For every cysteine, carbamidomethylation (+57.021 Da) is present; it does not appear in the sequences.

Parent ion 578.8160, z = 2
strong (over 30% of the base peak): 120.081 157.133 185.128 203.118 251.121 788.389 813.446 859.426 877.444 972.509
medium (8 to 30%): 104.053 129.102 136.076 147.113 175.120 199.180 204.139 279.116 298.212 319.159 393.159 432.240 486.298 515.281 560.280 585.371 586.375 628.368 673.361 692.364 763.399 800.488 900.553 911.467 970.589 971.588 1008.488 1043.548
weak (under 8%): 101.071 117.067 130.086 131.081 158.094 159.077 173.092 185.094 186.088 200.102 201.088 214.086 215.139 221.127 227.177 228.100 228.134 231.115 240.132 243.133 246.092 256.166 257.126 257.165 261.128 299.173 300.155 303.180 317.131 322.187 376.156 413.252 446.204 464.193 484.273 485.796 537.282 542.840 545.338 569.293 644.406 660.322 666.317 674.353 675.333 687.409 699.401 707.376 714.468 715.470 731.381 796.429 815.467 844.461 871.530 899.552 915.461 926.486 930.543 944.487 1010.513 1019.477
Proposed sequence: LALADLQEAGR
Estimated confidence: highly likely, 90%
Monoisotopic mass: 1155.6248 Da
Mass error: -6.3 ppm
Intensity explained: 25%
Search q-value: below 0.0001
Residues the ladder does not order: Q7-E8, A9-G10
Interpreted peaks: 101.071 is Q immonium; 157.133 is a2; 158.094 is y1-NH3; 175.120 is y1; 185.128 is b2; 256.166 is internal ALA; 298.212 is b3; 300.155 is internal LAD; 303.180 is y3; 484.273 is b5; 560.280 is y5; 673.361 is y6; 788.389 is y7; 859.426 is y8; 972.509 is y9; 1043.548 is y10
Probable second peptide in the scan: FMNAIM(ox)LDGK [z=2] - 147.113 is y1; 279.116 is b2; 319.159 is y3; 393.159 is b3; 464.193 is b4; 692.364 is y6; 763.399 is y7; 877.444 is y8; 1008.488 is y9

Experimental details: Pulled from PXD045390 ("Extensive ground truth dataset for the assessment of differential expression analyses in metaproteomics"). The proteins underwent trypsin digestion. Fragmentation: HCD; instrument: Orbitrap Exploris 480.